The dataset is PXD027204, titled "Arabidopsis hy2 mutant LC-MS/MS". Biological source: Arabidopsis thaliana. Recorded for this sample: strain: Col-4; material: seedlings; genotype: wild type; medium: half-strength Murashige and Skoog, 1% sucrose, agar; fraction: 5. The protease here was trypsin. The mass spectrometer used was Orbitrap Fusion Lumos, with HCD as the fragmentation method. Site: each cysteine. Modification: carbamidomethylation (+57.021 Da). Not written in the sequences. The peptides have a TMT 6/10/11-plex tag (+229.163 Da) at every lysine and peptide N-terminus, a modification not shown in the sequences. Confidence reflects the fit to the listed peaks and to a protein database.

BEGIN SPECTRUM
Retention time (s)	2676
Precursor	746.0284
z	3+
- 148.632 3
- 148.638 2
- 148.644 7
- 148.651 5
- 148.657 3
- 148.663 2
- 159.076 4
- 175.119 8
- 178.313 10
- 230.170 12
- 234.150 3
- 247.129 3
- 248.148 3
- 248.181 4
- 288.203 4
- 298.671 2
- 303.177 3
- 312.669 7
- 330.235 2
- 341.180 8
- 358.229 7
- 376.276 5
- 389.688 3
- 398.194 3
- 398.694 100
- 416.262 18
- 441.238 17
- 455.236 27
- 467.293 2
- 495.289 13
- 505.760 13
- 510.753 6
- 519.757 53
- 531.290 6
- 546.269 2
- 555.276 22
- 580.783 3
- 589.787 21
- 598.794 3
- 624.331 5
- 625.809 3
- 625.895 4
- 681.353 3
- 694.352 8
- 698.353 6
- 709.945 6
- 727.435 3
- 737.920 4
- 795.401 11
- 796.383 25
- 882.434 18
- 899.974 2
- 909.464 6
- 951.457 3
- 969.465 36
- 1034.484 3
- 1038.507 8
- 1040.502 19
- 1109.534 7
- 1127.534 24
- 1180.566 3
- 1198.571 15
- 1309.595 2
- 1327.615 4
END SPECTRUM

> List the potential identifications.
QHEGDLEASASSTYDLQR - very strong, 99%

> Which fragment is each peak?
internal AS: 159.076
y1: 175.119
tag ion: 230.170
b2^2: 248.148
y2: 303.177
b3^2: 312.669
a1: 330.235
b4^2: 341.180
b1: 358.229
b5-H2O^2: 389.688
b5^2: 398.694
y3: 416.262
b6^2: 455.236
a2: 467.293
b2: 495.289
b7-H2O^2: 510.753
b7^2: 519.757
y4: 531.290
b8-H2O^2: 546.269
b8^2: 555.276
b9-H2O^2: 589.787
b9^2: 598.794
b3: 624.331
b4: 681.353
y5: 694.352
y6: 795.401
b5: 796.383
y7: 882.434
b6: 909.464
y8-H2O: 951.457
y8: 969.465
b7: 1038.507
y9: 1040.502
b8: 1109.534
y10: 1127.534
y11-H2O: 1180.566
y11: 1198.571
y12-H2O: 1309.595
y12: 1327.615